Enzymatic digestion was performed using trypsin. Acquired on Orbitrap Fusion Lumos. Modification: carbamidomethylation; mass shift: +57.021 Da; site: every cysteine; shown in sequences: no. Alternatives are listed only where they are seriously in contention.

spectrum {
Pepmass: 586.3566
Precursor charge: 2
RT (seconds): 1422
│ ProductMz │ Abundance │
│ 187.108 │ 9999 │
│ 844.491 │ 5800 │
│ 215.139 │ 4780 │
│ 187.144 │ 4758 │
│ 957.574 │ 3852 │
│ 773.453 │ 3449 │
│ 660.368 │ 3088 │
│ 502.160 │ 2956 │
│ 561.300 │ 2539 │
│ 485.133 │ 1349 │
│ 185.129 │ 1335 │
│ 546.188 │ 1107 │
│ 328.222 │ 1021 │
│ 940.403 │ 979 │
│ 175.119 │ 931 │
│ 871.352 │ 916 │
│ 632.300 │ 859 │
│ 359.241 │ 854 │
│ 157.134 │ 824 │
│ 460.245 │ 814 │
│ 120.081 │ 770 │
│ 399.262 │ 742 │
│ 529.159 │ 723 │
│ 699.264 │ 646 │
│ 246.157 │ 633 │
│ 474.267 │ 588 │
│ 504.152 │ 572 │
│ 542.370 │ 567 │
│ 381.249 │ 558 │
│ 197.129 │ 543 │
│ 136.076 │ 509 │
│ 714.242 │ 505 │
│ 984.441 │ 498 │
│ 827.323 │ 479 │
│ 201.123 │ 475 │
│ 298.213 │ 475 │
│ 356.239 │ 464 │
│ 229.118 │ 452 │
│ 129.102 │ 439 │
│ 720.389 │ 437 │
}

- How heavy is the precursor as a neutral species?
  1170.699 Da, the result of (m/z minus 1.00728) times 2.

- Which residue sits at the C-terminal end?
  That is arginine (R).

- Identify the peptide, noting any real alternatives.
  TLIALVSDIAR
P(correct): 99%
Close rivals: none found

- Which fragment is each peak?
  157.134 is internal-IA-CO | 175.119 is y1 | 185.129 is internal-IA | 187.108 is internal-VS | 187.144 is a2 | 197.129 is b2-H2O | 201.123 is internal-DI-CO | 215.139 is b2 | 229.118 is internal-DI | 246.157 is y2 | 298.213 is internal-LIA | 328.222 is b3 | 359.241 is y3 | 381.249 is b4-H2O | 399.262 is b4 | 474.267 is y4 | 561.300 is y5 | 660.368 is y6 | 773.453 is y7 | 844.491 is y8 | 957.574 is y9

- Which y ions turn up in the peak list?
  y1, y2, y3, y4, y5, y6, y7, y8 and y9.